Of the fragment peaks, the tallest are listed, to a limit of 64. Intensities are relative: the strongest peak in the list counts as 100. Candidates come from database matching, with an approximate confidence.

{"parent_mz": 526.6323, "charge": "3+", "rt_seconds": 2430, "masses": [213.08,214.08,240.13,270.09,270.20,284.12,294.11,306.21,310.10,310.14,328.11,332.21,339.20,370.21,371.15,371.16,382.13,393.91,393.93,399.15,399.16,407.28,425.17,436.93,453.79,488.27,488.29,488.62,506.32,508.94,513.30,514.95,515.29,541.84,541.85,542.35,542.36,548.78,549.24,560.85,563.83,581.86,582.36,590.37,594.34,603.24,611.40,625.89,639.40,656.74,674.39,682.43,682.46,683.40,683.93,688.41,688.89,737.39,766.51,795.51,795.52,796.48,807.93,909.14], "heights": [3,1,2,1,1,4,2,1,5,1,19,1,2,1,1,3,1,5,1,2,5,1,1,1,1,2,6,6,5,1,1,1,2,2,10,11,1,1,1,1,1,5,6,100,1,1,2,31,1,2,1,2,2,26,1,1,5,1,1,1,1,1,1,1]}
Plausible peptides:
#1 DPDAPAAQLARALLR - fairly confident
Calculated monoisotopic mass: 1576.8685 Da | Precursor error: +4.1 ppm | Bonds covered: 5 of 14 | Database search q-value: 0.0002 | From protein: ProSAAS (Pcsk1n, Q9QXV0) | Residues: 128-142 | Protein's organism: Mus musculus | Observed mass: 1576.875 Da | Order not shown by the fragments: D1-P2, A7-R15
Interpreted peaks:
- 213.08: b2
- 240.13: internal APA
- 284.12: internal PDA
- 306.21: y5-NH3++
- 310.10: b3-H2O
- 328.11: b3
- 399.15: b4
- 506.32: y9++
- 541.84: y10++
- 549.24: b6-H2O
- 581.86: y11-NH3++
- 590.37: y11++
- 611.40: y5-NH3
- 625.89: y12++
- 674.39: y13-H2O++
- 682.43: y6-NH3
- 683.40: y13++
- 795.52: y7-NH3

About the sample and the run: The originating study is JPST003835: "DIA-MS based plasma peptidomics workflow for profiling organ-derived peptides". Organism of origin: Mus musculus. Experimental condition: material: cerebellum; extract: endogenous peptide extract. The peptides went into the measurement without being digested by a protease. The data come from timsTOF HT.